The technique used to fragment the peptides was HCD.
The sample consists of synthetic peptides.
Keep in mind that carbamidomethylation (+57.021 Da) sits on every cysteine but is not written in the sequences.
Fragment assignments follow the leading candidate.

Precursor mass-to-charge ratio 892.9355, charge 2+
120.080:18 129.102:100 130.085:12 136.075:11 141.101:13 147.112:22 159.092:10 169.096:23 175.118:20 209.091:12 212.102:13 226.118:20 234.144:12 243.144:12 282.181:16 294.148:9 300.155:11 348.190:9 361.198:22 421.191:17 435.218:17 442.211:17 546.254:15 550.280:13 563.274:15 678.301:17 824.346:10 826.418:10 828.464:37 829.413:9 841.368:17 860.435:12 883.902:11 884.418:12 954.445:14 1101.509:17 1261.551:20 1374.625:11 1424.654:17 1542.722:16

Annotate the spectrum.
y1 147.112
y2 234.144
y3 348.190
y4 435.218
y5 563.274
y6 678.301
y7 841.368
y7(2+) 421.191
y8 954.445
y9 1101.509
y10 1261.551
y11 1374.625
y13 1542.722
b2 243.144
y1-H2O 129.102
y1-NH3 130.085
y5-NH3 546.254
y7-NH3 824.346
b2-NH3 226.118
precursor-NH3(2+) 884.418
internal PA-CO 141.101
internal PA 169.096
internal NP 212.102
internal PAL 282.181
internal PALC 442.211
imm(F) 120.080
imm(Y) 136.075

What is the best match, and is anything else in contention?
{"KNPALCFLYDQSNSK": 0.99}

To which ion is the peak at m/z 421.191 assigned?
mz=421.191; ion=y7(2+); description=the last 7 residues (YDQSNSK), charge 2+

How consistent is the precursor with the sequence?
The computed m/z is 892.9354; the error is therefore +0.1 ppm.

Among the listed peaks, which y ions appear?
y1, y2, y3, y4, y5, y6, y7, y8, y9, y10, y11 and y13.

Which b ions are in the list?
b2.